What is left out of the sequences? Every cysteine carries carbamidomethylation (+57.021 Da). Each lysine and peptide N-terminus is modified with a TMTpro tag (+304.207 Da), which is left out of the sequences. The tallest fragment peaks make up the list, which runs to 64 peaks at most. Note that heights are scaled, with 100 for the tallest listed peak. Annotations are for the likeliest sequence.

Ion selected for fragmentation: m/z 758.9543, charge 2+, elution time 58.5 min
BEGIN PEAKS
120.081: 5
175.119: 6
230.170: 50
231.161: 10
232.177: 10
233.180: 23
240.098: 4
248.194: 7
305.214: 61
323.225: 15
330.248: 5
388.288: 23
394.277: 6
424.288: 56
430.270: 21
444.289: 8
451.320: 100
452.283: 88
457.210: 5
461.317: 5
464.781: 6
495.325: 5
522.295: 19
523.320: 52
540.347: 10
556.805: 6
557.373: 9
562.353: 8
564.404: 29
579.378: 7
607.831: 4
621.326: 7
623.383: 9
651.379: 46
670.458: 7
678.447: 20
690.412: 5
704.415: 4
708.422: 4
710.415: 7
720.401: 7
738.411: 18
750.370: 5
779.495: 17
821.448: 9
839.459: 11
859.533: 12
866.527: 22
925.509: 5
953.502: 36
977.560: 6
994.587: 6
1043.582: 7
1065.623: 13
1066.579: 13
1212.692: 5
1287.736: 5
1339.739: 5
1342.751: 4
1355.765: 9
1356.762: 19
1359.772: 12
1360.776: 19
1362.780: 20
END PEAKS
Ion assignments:
- y1, 451.320
- y2, 564.404
- y3, 678.447
- y4, 779.495
- y5, 866.527
- y6, 994.587
- y7, 1065.623
- b1, 452.283
- b2, 523.320
- b3, 651.379
- b4, 738.411
- b5, 839.459
- b6, 953.502
- b7, 1066.579
- y6-NH3, 977.560
- b4-H2O, 720.401
- b5-H2O, 821.448
- a1, 424.288
- a2, 495.325
- a3, 623.383
- a4, 710.415
- a6, 925.509
- immonium F, 120.081
- intact tag, 305.214
Possible identities: {"FAQSTNLK": "almost certain"}
PTMs: only the fixed ones
Calculated mass: 1515.8906 Da
Precursor error: +2.3 ppm
Explained intensity: 60%
Bond coverage: 7 of 7
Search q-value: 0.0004
Order not fixed by the main ion series: none

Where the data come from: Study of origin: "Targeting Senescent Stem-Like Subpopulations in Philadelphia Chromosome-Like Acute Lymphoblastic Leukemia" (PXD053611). Sample source (organism): Mus musculus. Conditions of this sample: run type: fraction series; material: leukemia cells from xenograft; health: CRLF2-rearranged Ph-like B-cell acute lymphoblastic leukemia; treatment: ruxolitinib in vivo; extract: TiO2 phosphopeptide enrichment; mixed channels: ruxolitinib 0, 3, 7, 28, 56 days in two xenograft models; fraction: 17. Protease: trypsin. Spectra were recorded on Q Exactive HF using HCD fragmentation.